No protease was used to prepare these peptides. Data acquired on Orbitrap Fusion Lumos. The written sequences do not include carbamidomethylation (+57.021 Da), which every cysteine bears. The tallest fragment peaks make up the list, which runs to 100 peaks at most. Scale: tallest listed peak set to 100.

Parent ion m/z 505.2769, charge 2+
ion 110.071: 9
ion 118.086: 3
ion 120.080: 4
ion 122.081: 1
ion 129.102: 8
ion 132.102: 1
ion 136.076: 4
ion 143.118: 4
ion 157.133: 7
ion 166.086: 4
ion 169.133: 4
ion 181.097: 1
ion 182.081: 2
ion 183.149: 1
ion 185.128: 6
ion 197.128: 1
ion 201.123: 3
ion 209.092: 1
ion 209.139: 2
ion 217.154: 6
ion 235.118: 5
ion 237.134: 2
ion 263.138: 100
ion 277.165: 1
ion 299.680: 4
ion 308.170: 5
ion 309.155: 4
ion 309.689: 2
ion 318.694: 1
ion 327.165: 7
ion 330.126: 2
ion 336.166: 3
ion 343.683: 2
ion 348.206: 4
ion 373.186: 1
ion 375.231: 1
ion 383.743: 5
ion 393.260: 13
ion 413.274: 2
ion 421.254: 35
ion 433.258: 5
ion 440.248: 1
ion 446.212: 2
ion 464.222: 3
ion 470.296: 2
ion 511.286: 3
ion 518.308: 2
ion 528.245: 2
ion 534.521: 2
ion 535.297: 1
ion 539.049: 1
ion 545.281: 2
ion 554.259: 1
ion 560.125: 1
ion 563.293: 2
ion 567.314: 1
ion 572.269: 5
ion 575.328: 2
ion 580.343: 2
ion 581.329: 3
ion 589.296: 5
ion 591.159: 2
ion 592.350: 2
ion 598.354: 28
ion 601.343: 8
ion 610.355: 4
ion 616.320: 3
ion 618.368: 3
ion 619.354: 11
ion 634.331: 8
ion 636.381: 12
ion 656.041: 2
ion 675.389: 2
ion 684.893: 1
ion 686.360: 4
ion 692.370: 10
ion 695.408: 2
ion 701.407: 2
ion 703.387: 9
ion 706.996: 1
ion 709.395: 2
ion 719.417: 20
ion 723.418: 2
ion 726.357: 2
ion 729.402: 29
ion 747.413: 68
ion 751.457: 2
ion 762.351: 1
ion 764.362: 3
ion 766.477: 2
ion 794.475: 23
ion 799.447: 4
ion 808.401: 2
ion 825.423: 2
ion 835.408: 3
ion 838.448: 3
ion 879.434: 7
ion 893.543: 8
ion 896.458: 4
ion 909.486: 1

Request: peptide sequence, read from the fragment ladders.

The 2+ precursor at m/z 505.2769 corresponds to a neutral mass of 1008.539 Da.

The y series goes from the C-terminus, and its starting value is water plus a proton (19.018):
y1 166.086: +147.068 = F
y2 263.138: +97.052 = P
y 589.296: +326.158 = an unread stretch
y 726.357: +137.061 = H
y 825.423: +99.066 = V
y 896.458: +71.035 = A
Whole peptide (MH+) minus the last y ion: 113.09 = L/I

b series, read from the N-terminus, starting from a proton (1.007):
b2 185.128: +184.121 = a gap (could be A + L/I, in either order)
b4 421.254: +236.126 = a gap (could be H + V, in either order)
b5 518.308: +97.054 = P
b6 619.354: +101.046 = T
b7 747.413: +128.059 = Q
(MH+ - H2O) less the final b ion: 244.12 = a gap (could be F + P, or L/I + M, in either order)

Match: IAVHPTQPF, calculated mass 1008.539 Da. The mass differences alone cannot distinguish L from I.

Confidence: very high
What each peak is:
| m/z | ion |
|---|---|
| 166.086 | y1 +F |
| 263.138 | y2 +P |
| 589.296 | y5 +PTQ |
| 726.357 | y6 +H |
| 825.423 | y7 +V |
| 896.458 | y8 +A |
| 185.128 | b2 +IA |
| 421.254 | b4 +VH |
| 518.308 | b5 +P |
| 619.354 | b6 +T |
| 747.413 | b7 +Q |
| 373.186 | y3-H2O |
| 572.269 | y5-NH3 |
| 808.401 | y7-NH3 |
| 879.434 | y8-NH3 |
| 601.343 | b6-H2O |
| 729.402 | b7-H2O |
| 157.133 | a2 |
| 393.260 | a4 |
| 719.417 | a7 |
| 209.139 | int VH-CO |
| 235.118 | int HP |
| 237.134 | int VH |
| 308.170 | int AVH |
| 309.155 | int PTQ-H2O |
| 327.165 | int PTQ |
| 336.166 | int HPT |
| 464.222 | int HPTQ |
| 110.071 | Imm-H |
| 120.080 | Imm-F |